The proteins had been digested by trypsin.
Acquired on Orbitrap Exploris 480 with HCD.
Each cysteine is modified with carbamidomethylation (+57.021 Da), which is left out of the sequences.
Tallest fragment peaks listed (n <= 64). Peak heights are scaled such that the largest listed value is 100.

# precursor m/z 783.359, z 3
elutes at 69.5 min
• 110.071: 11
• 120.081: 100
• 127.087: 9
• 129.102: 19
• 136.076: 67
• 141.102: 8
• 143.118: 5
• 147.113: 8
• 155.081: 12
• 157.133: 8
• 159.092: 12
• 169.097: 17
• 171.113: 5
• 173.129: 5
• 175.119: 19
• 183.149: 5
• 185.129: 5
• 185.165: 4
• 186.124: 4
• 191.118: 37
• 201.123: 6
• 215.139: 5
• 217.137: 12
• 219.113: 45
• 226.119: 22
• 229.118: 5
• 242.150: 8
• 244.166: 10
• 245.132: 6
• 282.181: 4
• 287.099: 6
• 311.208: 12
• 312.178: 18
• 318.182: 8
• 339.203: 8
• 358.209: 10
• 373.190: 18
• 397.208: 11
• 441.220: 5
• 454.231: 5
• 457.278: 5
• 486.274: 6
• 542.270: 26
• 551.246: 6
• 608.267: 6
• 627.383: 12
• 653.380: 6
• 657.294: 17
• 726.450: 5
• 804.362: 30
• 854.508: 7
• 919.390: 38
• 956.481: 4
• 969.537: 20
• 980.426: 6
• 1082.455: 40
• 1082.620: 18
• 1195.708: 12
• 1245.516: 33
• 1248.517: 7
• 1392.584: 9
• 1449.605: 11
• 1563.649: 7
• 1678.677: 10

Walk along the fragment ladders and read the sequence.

In neutral form, the 3+ precursor at m/z 783.359 has a mass of 2347.055 Da.

y series, read from the C-terminus, beginning at water plus a proton (19.018):
y1 175.119: +156.101 = R
y2 312.178: +137.059 = H
y3 441.220: +129.042 = E
y4 542.270: +101.050 = T
y5 657.294: +115.024 = D
y6 804.362: +147.068 = F
y7 919.390: +115.028 = D
y8 1082.455: +163.065 = Y
y9 1245.516: +163.061 = Y
y10 1392.584: +147.068 = F
y11 1449.605: +57.021 = G
y12 1563.649: +114.044 = N
y13 1678.677: +115.028 = D
Between the last y ion and the whole peptide (MH+): 669.39 = a gap, not read here

b series (read from the N-terminus; start 1.007, a proton):
b2 219.113: +218.106 = perhaps A + F (order unknown)
b 486.274: +267.161 = a gap, not read here
b 956.481: +470.207 = a gap, not read here

The complement of y 1678.677 lies 184.12 from b 486.274: perhaps A + L/I (order unknown)

From these steps alone: {218.106}{267.161}{184.12}DNGFYYDFDTEHR.

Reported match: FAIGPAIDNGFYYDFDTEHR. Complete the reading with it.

FA accounts for the 218.106 gap (calc. 218.106).
IGP accounts for the 267.161 gap (calc. 267.158).
AI accounts for the 184.12 gap (calc. 184.121).
Peptide mass: 2347.055 Da (calculated).

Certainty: 99%
Peaks accounted for:
mz,ion
120.08,imm F
136.08,imm Y
219.11,b2
1082.46,y8
919.39,y7
191.12,a2
1245.52,y9
804.36,y6
542.27,y4
226.12,int(GPA)
175.12,y1
312.18,y2
169.10,int(PA)
657.29,y5
155.08,int(GP)
397.21,int(PAID)
110.07,imm H
1449.61,y11
1678.68,y13
127.09,int(GP-CO)
1392.58,y10
242.15,int(AIG)
157.13,int(AI-CO)
141.10,int(PA-CO)
339.20,int(AIGP)
1563.65,y12
287.10,int(DNG)
486.27,b5
980.43,y16^2+
201.12,int(ID-CO)
441.22,y3
229.12,int(ID)
171.11,int(IG)
185.13,int(AI)
143.12,int(IG-CO)
956.48,b10
282.18,int(PAI)